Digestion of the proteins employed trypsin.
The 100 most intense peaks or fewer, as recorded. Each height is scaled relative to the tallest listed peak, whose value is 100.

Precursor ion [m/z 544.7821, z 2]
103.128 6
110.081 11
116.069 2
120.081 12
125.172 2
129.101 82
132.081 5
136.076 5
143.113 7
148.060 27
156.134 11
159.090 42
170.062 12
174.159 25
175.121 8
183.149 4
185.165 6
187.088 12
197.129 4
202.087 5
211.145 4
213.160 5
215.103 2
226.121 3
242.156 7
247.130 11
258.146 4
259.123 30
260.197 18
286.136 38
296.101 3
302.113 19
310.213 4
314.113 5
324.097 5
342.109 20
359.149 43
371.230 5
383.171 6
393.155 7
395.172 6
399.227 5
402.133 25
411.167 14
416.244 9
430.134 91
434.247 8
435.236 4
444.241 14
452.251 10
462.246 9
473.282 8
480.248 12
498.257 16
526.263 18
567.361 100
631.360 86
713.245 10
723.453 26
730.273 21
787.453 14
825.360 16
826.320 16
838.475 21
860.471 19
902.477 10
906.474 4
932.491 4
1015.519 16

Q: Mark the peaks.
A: 159.090 Imm-W | 175.121 y1 | 302.113 b2 | 567.361 y5-CH4SO | 631.360 y5 | 723.453 y7-CH4SO | 787.453 y7 | 838.475 y8-CH4SO | 902.477 y8

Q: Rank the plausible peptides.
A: WDGVPIVM[Oxidation]R
Confidence: fairly confident, 95%

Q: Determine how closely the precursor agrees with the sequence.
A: The calculated value is m/z 544.7815, and the resulting error is +1.1 ppm.

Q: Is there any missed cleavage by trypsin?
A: No site was missed.

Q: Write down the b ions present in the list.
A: b2.